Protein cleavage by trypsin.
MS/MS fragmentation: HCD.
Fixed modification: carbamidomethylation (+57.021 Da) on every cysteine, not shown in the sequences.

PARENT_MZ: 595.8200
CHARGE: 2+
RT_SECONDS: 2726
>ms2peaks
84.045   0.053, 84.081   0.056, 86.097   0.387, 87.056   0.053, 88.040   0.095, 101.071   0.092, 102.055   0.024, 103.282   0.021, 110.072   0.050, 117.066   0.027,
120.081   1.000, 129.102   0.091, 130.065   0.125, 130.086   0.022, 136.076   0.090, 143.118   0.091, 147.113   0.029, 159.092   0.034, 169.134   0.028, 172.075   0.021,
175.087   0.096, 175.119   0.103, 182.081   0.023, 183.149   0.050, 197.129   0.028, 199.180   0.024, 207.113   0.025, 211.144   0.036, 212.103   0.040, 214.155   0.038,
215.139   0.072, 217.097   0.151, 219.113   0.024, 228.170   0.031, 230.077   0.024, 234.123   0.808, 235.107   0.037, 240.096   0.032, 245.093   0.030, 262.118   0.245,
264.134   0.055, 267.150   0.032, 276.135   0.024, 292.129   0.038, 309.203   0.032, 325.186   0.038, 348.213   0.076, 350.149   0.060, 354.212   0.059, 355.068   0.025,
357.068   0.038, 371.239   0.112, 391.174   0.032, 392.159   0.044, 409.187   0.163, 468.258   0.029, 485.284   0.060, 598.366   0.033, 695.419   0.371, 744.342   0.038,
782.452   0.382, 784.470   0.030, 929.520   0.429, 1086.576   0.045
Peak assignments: 175.12 is y(1), 371.24 is y(3), 485.28 is y(4), 598.37 is y(5), 695.42 is y(6), 348.21 is y(6)^2, 782.45 is y(7), 929.52 is y(8), 262.12 is b(2), 409.19 is b(3), 354.21 is y(3)-NH3, 468.26 is y(4)-NH3, 245.09 is b(2)-NH3, 391.17 is b(3)-H2O, 392.16 is b(3)-NH3, 87.06 is a(1), 234.12 is a(2), 169.13 is int. PV-CO, 183.15 is int. PL-CO, 197.13 is int. PV, 207.11 is int. FS-CO, 211.14 is int. PL, 212.10 is int. NP, 217.10 is int. FS-H2O, 235.11 is int. FS, 325.19 is int. PLN, 86.10 is immonium L/I, 120.08 is immonium F
Plausible peptides:
1) NFFSPLNPVR | 99%
Modified residues: none | Chemical formula: C56H83N15O14 | Precursor error: +0.9 ppm | Bonds covered: 7 of 9 | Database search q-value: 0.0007 | Precursor neutral mass: 1189.625 Da | Order not fixed by the main ion series: N1-F2, P8-V9